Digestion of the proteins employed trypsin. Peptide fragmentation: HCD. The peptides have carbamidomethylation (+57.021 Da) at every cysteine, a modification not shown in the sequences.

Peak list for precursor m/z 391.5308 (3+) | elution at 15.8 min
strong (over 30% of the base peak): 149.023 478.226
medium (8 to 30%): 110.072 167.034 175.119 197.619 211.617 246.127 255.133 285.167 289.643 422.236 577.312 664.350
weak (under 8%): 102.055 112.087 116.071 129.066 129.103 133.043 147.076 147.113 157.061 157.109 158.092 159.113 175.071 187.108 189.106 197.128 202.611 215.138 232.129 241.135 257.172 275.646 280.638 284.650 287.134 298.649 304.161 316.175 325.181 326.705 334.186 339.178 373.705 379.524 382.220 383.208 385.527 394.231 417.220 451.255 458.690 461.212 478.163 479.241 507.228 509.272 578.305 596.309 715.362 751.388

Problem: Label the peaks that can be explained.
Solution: y(1) = 175.119; y(2) = 304.161; y(4) = 478.226; b(2) = 285.167; b(3)++ = 211.617; b(4)++ = 255.133; b(5)++ = 298.649; y(1)-H2O = 157.109; y(1)-NH3 = 158.092; y(2)-NH3 = 287.134; y(5)-NH3++ = 280.638; b(3)-H2O++ = 202.611; b(4)-H2O++ = 246.127; b(5)-H2O++ = 289.643; b(6)-H2O++ = 339.178; a(2) = 257.172; a(3) = 394.231; prec-H2O+++ = 385.527; immonium E = 102.055; immonium H = 110.072; immonium R-NH3 = 112.087

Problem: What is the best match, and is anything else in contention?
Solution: RQHSSVSSER
How sure: confident

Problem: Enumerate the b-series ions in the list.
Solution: b2, b3, b4 and b5.